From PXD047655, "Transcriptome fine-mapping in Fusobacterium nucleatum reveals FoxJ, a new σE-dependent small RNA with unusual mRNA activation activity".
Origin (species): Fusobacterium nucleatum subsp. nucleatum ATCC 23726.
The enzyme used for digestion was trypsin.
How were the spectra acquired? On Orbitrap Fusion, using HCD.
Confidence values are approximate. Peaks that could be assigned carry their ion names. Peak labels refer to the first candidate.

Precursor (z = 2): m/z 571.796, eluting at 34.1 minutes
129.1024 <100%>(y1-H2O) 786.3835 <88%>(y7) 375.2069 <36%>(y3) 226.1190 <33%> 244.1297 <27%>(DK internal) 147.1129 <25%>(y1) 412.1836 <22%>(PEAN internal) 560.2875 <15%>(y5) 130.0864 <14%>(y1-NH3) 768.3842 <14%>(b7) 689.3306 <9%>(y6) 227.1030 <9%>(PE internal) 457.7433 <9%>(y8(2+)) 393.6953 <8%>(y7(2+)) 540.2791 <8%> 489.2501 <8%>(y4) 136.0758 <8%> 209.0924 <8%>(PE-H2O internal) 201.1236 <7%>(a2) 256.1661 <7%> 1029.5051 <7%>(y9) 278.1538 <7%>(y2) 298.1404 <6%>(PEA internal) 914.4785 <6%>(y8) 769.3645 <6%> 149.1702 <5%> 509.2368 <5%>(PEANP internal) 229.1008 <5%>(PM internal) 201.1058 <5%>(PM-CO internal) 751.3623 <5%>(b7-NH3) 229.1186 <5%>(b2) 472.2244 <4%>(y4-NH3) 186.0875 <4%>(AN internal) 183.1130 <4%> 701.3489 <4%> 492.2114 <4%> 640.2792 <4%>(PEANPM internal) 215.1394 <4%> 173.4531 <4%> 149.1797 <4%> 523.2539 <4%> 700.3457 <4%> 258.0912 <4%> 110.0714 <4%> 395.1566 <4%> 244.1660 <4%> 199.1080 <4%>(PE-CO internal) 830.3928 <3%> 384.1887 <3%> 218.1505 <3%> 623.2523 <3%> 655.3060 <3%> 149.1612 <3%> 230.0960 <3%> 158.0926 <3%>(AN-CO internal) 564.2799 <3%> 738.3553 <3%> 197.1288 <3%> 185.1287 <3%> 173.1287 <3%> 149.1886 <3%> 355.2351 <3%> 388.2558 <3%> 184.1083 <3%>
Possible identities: {"IDKPEANPMK": 0.99}
Calculated mass: 1141.5801 Da
Share of listed intensity explained: 74%
Bonds covered: 9 of 9
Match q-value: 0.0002
Organism: Fusobacterium nucleatum
Observed mass: 1141.577 Da
Order not shown by the fragments: none